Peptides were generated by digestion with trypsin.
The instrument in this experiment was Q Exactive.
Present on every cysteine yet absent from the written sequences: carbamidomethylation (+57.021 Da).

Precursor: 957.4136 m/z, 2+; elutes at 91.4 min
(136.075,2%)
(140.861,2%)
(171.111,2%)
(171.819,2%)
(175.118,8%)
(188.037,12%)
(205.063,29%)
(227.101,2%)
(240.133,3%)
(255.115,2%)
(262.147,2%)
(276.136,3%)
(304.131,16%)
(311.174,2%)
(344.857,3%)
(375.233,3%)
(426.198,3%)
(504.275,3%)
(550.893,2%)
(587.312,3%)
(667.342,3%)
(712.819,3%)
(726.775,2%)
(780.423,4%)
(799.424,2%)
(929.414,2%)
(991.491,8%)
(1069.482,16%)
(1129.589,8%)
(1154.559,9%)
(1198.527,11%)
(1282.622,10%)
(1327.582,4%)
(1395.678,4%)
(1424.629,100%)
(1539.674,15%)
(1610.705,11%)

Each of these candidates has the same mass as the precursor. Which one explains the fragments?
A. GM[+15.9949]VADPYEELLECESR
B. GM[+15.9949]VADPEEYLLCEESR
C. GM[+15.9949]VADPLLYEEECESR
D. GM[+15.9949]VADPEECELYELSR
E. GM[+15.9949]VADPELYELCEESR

Pick D, GM[+15.9949]VADPEECELYELSR. Series b and y, matched ions: 9 for A, 11 for B, 9 for C, 15 for D and 10 for E.

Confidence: 99%
Fragment ions: 1424.629 (y11+), 205.063 (b2+), 304.131 (b3+), 1069.482 (y8+), 1539.674 (y12+), 1198.527 (y9+), 1610.705 (y13+), 175.118 (y1+), 780.423 (y6+), 1327.582 (y10+), 375.233 (y3+), 426.198 (b5-CH4SO+), 712.819 (y11++), 667.342 (y5+), 276.136 (a3+), 504.275 (y4+), 240.133 (b3-CH4SO+), 227.101 (internal PE), 136.075 (immonium Y), 262.147 (y2+), 171.111 (internal VA)